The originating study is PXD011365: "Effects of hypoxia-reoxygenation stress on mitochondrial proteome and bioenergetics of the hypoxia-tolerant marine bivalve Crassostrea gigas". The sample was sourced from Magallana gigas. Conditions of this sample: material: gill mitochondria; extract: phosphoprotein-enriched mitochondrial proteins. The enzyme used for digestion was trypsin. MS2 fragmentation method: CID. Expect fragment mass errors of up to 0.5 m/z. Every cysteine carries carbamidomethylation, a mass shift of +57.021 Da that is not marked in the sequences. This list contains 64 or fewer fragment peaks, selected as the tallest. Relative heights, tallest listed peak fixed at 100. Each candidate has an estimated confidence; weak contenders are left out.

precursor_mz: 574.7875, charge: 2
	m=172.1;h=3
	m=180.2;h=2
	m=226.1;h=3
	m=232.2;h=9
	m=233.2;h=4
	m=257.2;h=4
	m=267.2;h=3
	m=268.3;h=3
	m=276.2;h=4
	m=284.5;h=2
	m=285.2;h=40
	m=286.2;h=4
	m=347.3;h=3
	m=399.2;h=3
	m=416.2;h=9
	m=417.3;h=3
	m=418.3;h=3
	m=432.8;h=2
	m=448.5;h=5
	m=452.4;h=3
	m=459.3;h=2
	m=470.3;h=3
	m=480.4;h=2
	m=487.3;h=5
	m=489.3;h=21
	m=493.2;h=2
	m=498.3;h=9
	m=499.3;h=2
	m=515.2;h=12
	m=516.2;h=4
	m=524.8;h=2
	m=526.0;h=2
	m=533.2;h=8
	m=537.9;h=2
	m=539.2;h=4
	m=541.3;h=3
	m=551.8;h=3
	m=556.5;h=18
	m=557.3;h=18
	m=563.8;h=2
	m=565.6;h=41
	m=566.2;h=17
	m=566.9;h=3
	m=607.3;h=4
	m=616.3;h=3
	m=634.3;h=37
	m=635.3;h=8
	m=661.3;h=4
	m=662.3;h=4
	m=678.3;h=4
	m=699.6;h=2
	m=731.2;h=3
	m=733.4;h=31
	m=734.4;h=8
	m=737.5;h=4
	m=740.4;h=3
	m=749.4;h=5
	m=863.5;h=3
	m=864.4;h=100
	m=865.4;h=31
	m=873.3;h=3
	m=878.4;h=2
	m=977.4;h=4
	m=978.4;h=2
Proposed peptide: NGIMVTDAATR (prob. 99%)
Mods: none; Theoretical neutral mass: 1147.5656 Da; Matched intensity: 71%; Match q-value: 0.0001
Labelled peaks:
	m=172.1;h=3 b2
	m=180.2;h=2 unknown
	m=226.1;h=3 unknown
	m=232.2;h=9 unknown
	m=233.2;h=4 unknown
	m=257.2;h=4 a3
	m=267.2;h=3 unknown
	m=268.3;h=3 b3-17
	m=276.2;h=4 y2
	m=284.5;h=2 unknown
	m=285.2;h=40 b3
	m=286.2;h=4 unknown
	m=347.3;h=3 y3
	m=399.2;h=3 b4-17
	m=416.2;h=9 b4
	m=417.3;h=3 b4 M+1
	m=418.3;h=3 y4
	m=432.8;h=2 unknown
	m=448.5;h=5 unknown
	m=452.4;h=3 unknown
	m=459.3;h=2 unknown
	m=470.3;h=3 unknown
	m=480.4;h=2 unknown
	m=487.3;h=5 a5
	m=489.3;h=21 y9(2+)
	m=493.2;h=2 unknown
	m=498.3;h=9 b5-17
	m=499.3;h=2 b5-17 M+1
	m=515.2;h=12 b5
	m=516.2;h=4 unknown
	m=524.8;h=2 unknown
	m=526.0;h=2 unknown
	m=533.2;h=8 y5
	m=537.9;h=2 unknown
	m=539.2;h=4 unknown
	m=541.3;h=3 unknown
	m=551.8;h=3 unknown
	m=556.5;h=18 unknown
	m=557.3;h=18 unknown
	m=563.8;h=2 unknown
	m=565.6;h=41 prec-18(2+)
	m=566.2;h=17 unknown
	m=566.9;h=3 unknown
	m=607.3;h=4 unknown
	m=616.3;h=3 unknown
	m=634.3;h=37 y6
	m=635.3;h=8 y6 M+1
	m=661.3;h=4 unknown
	m=662.3;h=4 unknown
	m=678.3;h=4 unknown
	m=699.6;h=2 unknown
	m=731.2;h=3 b7
	m=733.4;h=31 y7
	m=734.4;h=8 y7 M+1
	m=737.5;h=4 unknown
	m=740.4;h=3 unknown
	m=749.4;h=5 unknown
	m=863.5;h=3 unknown
	m=864.4;h=100 y8
	m=865.4;h=31 y8 M+1
	m=873.3;h=3 unknown
	m=878.4;h=2 unknown
	m=977.4;h=4 y9
	m=978.4;h=2 y9 M+1